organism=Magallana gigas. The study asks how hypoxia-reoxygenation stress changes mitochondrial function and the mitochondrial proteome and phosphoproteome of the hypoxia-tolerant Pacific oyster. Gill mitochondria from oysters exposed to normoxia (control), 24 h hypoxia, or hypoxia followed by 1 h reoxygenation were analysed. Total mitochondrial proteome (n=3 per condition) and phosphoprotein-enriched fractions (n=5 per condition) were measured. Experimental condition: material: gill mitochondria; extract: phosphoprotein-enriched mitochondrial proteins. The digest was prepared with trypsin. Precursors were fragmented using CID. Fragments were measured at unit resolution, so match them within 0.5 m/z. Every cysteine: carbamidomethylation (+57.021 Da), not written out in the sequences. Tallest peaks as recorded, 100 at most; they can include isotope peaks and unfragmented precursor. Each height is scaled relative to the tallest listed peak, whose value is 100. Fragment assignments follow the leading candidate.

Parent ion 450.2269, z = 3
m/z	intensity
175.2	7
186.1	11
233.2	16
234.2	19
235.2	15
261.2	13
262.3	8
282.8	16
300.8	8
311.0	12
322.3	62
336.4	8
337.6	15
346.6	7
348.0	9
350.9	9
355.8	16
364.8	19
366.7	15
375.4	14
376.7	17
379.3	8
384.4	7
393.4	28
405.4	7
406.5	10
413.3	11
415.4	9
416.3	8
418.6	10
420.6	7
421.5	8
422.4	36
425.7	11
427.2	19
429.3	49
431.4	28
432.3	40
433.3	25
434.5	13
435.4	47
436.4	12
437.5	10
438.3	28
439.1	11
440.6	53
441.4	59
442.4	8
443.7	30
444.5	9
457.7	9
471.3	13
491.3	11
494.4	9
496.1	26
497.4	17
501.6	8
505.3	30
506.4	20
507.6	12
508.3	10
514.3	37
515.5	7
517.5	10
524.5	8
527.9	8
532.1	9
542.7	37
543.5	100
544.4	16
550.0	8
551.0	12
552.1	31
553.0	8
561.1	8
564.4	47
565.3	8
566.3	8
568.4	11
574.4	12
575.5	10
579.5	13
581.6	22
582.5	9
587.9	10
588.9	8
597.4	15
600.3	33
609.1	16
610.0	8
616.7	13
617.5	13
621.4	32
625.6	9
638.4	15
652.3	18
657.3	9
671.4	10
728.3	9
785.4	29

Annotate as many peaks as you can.
m/z 175.2: y1+
m/z 322.3: y2+
m/z 435.4: y3+
m/z 621.4: y5+
m/z 597.4: b6+
m/z 728.3: b7+
m/z 364.8: b7++
m/z 422.4: b8++
m/z 457.7: b9++
m/z 514.3: b10++
m/z 587.9: b11++
m/z 436.4: y3+ 13C

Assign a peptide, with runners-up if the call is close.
{"SHSAITMDAIFR": "firm"}

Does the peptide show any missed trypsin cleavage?
Zero missed sites.

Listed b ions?
b6, b7, b8, b9, b10 and b11.